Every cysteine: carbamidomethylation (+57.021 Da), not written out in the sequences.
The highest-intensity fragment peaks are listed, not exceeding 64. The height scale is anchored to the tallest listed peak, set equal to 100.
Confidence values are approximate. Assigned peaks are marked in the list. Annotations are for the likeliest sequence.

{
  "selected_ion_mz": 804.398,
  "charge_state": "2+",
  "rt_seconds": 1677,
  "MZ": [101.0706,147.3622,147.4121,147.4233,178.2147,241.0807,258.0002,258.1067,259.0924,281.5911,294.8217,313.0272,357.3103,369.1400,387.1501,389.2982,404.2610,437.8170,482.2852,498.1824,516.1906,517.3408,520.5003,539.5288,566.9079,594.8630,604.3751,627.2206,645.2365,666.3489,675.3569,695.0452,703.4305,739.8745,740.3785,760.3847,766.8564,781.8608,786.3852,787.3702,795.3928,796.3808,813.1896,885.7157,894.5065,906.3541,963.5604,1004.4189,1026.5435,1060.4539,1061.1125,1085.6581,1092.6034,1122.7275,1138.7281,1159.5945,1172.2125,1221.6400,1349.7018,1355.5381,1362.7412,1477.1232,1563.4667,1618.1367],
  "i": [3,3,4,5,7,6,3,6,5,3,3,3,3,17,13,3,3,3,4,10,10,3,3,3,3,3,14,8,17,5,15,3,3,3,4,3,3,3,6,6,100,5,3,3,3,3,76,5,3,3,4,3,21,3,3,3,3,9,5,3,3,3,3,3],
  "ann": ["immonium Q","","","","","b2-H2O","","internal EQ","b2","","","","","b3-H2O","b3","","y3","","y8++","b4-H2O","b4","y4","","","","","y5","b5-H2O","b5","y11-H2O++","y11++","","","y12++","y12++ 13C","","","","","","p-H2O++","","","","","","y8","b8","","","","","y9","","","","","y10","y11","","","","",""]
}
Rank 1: EEQEEPYVSLTRK
Confidence in the match: 0.99
Modifications: none | Formula: C69H110N18O26 | Theoretical neutral mass: 1606.7839 Da | Intensity explained: 73% | Backbone bonds with an ion: 8 of 12 | Measured neutral mass: 1606.781 Da | Residues the ladder does not order: P6-V8, T11-K13

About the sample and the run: Experimental condition: run type: standard. Acquired with HCD fragmentation. Origin: chemical peptide synthesis.